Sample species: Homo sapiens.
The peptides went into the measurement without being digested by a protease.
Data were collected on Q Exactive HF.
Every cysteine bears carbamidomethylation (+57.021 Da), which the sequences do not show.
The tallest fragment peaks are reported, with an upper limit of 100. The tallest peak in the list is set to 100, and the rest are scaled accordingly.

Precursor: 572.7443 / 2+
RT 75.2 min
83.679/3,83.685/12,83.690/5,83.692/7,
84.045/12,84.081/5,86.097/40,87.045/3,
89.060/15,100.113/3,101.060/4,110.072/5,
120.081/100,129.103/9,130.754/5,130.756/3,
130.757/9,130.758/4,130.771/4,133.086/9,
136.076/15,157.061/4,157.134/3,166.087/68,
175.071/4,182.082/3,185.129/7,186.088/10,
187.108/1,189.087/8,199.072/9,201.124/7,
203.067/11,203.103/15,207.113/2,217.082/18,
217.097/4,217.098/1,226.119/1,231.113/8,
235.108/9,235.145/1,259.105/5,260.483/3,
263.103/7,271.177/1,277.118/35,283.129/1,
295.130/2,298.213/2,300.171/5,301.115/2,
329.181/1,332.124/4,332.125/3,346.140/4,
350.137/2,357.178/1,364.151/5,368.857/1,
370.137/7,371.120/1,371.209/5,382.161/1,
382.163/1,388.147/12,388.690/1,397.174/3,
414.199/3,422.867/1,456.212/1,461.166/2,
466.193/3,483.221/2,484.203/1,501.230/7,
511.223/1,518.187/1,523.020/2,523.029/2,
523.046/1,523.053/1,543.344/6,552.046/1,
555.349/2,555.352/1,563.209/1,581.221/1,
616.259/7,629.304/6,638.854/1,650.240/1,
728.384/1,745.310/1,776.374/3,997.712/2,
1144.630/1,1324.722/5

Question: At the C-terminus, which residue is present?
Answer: F, phenylalanine.

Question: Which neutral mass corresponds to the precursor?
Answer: The calculation (m/z − 1.00728) × 2 returns 1143.474 Da.

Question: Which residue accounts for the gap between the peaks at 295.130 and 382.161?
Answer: The difference is 87.031, which corresponds to serine (S), residue mass 87.032.

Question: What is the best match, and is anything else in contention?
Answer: SDGQLDFSEF (confidence 0.99)

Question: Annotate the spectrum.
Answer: 84.045: Imm-E-H2O, 86.097: Imm-L/I, 120.081: Imm-F, 166.087: y1, 175.071: a2, 186.088: GQ internal, 189.087: SE-CO internal, 199.072: SE-H2O internal, 203.067: b2, 207.113: FS-CO internal, 217.082: SE internal, 217.097: FS-H2O internal, 235.108: FS internal, 263.103: DF internal, 277.118: y2-H2O, 295.130: y2, 301.115: DGQ internal, 332.125: DFS-H2O internal, 350.137: DFS internal, 357.178: QLD internal, 364.151: y3-H2O, 370.137: b4-H2O, 371.120: b4-NH3, 382.161: y3, 388.147: b4, 414.199: DGQL internal, 483.221: b5-H2O, 484.203: b5-NH3, 501.230: b5, 511.223: y4-H2O, 616.259: b6, 745.310: b7-H2O

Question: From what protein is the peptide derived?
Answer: Protein S100-A11 (S100A11, P31949), residues 71 to 80.

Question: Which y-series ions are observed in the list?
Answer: y1, y2 and y3.

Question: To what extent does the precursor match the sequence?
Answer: The theoretical m/z is 572.7433, which gives an error of +1.8 ppm.

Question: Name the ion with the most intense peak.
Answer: m/z 120.081 is labelled Imm-F, which refers to the immonium ion of phenylalanine.